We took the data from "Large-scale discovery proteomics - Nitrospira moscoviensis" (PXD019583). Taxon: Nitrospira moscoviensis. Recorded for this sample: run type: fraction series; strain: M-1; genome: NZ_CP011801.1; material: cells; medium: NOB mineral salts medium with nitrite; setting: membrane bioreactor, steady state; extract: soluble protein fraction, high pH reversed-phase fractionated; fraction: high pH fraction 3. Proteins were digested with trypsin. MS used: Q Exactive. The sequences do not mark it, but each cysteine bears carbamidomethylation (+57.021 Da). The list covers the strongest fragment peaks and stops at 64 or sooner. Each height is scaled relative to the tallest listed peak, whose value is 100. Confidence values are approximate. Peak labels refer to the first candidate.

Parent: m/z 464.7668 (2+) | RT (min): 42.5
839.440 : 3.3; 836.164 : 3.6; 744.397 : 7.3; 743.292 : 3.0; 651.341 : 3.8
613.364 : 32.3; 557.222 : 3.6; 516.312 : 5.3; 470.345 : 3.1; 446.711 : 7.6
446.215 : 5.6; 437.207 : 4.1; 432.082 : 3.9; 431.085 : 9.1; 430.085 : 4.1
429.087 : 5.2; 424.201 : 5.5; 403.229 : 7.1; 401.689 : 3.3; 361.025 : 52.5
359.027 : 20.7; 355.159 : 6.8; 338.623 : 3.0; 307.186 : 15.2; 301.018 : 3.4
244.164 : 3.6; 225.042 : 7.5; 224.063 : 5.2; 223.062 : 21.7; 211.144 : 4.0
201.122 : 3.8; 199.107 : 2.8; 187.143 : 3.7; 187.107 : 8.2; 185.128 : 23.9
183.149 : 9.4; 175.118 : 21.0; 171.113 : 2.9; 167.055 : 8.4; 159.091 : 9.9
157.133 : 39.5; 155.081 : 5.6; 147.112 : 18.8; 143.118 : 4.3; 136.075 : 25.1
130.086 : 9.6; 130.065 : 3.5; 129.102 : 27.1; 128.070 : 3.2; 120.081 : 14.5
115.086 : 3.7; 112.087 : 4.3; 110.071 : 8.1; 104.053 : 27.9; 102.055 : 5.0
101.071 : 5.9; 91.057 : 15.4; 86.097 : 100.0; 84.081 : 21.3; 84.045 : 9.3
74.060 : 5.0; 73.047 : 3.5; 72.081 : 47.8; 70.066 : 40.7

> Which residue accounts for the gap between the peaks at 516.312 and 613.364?
Delta = 97.052; match: proline (P) (residue mass 97.053).

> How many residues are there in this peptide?
8 residues long.

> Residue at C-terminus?
R, arginine.

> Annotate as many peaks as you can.
* 175.118 = y1
* 403.229 = y3
* 516.312 = y4
* 613.364 = y5
* 307.186 = y5++
* 744.397 = y6
* 185.128 = b2
* 157.133 = a2
* 183.149 = internal PI-CO
* 211.144 = internal PI
* 70.066 = Imm-P
* 72.081 = Imm-V
* 84.045 = Imm-E-H2O
* 86.097 = Imm-L/I
* 102.055 = Imm-E
* 104.053 = Imm-M
* 112.087 = Imm-R-NH3

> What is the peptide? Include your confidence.
ALMPIVER, secure, 98%